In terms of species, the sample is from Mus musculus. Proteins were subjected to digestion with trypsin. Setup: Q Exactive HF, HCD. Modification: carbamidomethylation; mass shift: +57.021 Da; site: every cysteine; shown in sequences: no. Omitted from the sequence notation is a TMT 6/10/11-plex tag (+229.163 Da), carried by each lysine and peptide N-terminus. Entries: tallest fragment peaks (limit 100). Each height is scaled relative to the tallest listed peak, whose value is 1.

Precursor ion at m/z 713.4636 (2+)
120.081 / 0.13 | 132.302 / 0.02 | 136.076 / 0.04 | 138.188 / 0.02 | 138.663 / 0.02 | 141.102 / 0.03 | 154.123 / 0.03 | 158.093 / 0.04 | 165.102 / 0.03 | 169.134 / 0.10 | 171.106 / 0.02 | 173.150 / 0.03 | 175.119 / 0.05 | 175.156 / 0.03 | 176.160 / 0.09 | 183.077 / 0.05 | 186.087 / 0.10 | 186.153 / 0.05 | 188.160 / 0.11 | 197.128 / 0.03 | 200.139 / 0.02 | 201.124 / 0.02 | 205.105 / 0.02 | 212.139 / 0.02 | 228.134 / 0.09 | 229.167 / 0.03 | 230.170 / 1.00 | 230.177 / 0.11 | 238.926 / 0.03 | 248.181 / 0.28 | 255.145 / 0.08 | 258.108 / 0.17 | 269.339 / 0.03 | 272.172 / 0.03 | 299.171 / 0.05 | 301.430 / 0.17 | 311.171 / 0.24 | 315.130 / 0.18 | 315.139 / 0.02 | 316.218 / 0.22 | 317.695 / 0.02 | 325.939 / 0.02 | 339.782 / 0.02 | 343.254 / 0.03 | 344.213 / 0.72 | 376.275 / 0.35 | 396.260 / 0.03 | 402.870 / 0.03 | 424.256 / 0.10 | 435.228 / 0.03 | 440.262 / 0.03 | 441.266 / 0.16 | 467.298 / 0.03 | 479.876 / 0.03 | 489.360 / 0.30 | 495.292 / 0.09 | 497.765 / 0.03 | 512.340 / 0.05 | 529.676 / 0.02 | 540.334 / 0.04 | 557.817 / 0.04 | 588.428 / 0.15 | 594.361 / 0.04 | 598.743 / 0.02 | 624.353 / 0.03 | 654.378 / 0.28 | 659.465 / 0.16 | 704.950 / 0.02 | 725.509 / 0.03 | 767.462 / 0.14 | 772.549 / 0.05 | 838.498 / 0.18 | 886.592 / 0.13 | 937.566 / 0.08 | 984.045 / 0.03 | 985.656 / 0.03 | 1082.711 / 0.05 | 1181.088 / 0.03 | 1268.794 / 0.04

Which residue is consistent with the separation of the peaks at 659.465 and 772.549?
Subtraction gives 113.084, which matches the residue mass of leucine or isoleucine (L/I) (113.084).

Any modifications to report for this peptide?
No.

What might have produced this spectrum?
NPVNLAVLK - 99%

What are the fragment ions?
169.134 = internal-PV-CO, 197.128 = internal-PV, 200.139 = internal-NL-CO, 228.134 = internal-NL, 230.170 = whole tag, 299.171 = internal-NLA, 311.171 = internal-PVN, 316.218 = a1, 344.213 = b1, 376.275 = y1, 424.256 = internal-PVNL, 441.266 = b2, 489.360 = y2, 495.292 = internal-PVNLA, 512.340 = a3, 540.334 = b3, 588.428 = y3, 594.361 = internal-PVNLAV, 654.378 = b4, 659.465 = y4, 704.950 = p-NH3 2+, 767.462 = b5, 772.549 = y5, 838.498 = b6, 886.592 = y6, 937.566 = b7, 985.656 = y7, 1082.711 = y8

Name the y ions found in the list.
y1, y2, y3, y4, y5, y6, y7 and y8.

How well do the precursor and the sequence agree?
The deviation from the calculated m/z of 713.4633 is +0.4 ppm.

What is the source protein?
Glutamate receptor (Gria1, Q7TNB5), residues 758 to 766.